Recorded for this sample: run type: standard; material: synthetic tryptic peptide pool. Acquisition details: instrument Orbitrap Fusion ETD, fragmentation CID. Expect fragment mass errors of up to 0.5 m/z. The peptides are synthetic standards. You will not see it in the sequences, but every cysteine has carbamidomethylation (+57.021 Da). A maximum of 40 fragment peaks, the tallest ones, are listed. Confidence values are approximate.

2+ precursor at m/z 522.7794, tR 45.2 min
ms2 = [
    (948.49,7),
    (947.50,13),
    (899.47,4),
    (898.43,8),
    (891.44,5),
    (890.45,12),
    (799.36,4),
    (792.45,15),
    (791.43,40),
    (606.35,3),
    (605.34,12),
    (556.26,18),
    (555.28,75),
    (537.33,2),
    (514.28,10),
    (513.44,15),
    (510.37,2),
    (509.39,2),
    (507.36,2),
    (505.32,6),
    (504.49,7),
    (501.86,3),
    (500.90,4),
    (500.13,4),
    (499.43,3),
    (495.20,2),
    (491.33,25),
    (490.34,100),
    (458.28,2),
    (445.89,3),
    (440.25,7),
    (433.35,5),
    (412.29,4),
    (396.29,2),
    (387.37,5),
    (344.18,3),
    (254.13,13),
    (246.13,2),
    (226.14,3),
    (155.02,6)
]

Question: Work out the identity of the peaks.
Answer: b2 = 155.02, a3 = 226.14, y2 = 246.13, b3 = 254.13, y6++ = 396.29, a4 = 412.29, b4 = 440.25, y7++ = 445.89, y4 = 490.34, y4 M+1 = 491.33, parent-H2O++ = 513.44, b5-H2O = 537.33, b5 = 555.28, b5 M+1 = 556.26, y5 = 605.34, y5 M+1 = 606.35, y6 = 791.43, y6 M+1 = 792.45, b7 = 799.36, y7 = 890.45, y7 M+1 = 891.44, b8 = 898.43, b8 M+1 = 899.47, y8 = 947.50, y8 M+1 = 948.49

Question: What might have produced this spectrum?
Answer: PGVWDPFVK
Certainty: 99%

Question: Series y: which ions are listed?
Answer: y2, y4, y5, y6, y7 and y8.

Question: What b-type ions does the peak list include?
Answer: b2, b3, b4, b5, b7 and b8.

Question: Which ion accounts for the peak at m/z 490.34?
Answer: The peak at m/z 490.34 is y4: the last 4 residues (PFVK), charge 1+.